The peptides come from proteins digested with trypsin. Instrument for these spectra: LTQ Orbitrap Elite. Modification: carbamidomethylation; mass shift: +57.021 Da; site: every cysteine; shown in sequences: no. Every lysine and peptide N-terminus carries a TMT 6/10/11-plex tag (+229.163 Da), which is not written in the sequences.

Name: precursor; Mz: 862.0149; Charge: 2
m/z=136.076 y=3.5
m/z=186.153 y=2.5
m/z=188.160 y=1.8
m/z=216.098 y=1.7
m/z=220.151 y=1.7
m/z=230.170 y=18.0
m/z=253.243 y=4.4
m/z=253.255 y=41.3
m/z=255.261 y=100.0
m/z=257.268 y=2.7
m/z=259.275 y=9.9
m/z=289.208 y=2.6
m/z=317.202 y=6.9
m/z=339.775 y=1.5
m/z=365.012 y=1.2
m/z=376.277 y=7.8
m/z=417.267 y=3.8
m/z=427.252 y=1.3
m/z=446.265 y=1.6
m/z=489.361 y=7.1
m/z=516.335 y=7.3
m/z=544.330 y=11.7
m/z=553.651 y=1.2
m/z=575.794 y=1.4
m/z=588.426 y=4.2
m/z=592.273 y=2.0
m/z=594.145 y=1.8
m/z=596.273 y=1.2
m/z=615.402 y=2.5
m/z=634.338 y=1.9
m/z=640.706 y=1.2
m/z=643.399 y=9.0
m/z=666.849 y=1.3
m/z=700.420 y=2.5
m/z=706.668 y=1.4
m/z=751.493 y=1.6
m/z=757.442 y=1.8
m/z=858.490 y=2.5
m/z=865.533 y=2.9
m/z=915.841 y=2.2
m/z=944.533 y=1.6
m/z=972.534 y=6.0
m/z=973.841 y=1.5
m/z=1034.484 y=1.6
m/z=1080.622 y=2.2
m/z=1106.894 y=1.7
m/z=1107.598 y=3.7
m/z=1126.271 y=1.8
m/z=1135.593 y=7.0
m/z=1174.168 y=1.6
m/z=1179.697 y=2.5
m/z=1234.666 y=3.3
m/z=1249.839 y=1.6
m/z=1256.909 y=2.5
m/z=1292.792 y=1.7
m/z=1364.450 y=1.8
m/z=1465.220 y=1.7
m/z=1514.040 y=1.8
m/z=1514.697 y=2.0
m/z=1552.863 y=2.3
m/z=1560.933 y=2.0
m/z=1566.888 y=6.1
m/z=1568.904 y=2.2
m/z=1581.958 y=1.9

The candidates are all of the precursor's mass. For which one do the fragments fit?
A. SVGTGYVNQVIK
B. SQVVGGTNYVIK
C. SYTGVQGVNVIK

Answer: B

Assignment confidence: 99%
Fragment assignments:
230.17 whole tag
544.33 b3
643.40 b4
376.28 y1
516.34 a3
489.36 y2
1135.59 b9
317.20 b1
972.53 b8
588.43 y3
417.27 a2
1107.60 a9
136.08 Imm-Y
1234.67 b10
865.53 y5
289.21 a1
858.49 b7
615.40 a4
1179.70 y9
700.42 b5
1080.62 y8
757.44 b6
216.10 GGT internal
751.49 y4
944.53 a8
427.25 b2-H2O